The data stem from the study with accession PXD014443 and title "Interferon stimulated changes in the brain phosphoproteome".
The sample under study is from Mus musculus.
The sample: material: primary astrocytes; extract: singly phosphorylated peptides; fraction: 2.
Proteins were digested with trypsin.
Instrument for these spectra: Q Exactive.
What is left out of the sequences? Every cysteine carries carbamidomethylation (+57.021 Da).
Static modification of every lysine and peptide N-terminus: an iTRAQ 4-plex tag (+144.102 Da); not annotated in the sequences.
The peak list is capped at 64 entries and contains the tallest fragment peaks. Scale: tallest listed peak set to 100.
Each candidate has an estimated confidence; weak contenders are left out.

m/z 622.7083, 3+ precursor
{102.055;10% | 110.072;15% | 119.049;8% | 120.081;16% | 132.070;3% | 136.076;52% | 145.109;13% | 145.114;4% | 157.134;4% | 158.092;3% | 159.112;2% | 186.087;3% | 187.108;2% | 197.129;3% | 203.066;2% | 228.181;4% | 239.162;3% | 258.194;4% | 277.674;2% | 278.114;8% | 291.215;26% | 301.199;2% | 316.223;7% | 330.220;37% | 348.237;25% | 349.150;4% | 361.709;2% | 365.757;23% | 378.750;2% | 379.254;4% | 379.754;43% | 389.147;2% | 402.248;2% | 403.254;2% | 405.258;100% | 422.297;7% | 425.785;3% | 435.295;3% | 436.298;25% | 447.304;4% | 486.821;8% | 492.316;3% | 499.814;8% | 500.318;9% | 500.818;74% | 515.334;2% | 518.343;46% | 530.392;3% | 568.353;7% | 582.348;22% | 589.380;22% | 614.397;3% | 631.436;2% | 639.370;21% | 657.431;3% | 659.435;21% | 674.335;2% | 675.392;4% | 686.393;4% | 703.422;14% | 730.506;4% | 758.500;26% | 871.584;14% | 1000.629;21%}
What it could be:
  LKEVLEYNALGGK (confident, 99%)
Formula: C77[13C]9H144N19[15N]3O23 | Monoisotopic mass: 1865.0988 Da | Intensity explained: 79% | Protein match: Farnesyl pyrophosphate synthase (Fdps, Q920E5) | Position in protein: 45-57 | Organism: Mus musculus | Observed mass: 1865.103 Da
What each peak is:
mz,ion
102.055,Imm-E
136.076,Imm-Y
145.109,cleaved tag
158.092,internal NA-CO
186.087,internal NA
258.194,b1
278.114,internal YN
291.215,y1
330.220,b3²⁺
348.237,y2
349.150,internal YNA
379.754,b4²⁺
402.248,internal KE
405.258,y3
436.298,b5²⁺
500.818,b6²⁺
518.343,y4
530.392,b2
582.348,b7²⁺
589.380,y5
614.397,internal KEVL
631.436,a3
639.370,b8²⁺
659.435,b3
686.393,y6-NH3
703.422,y6
730.506,a4
758.500,b4
871.584,b5
1000.629,b6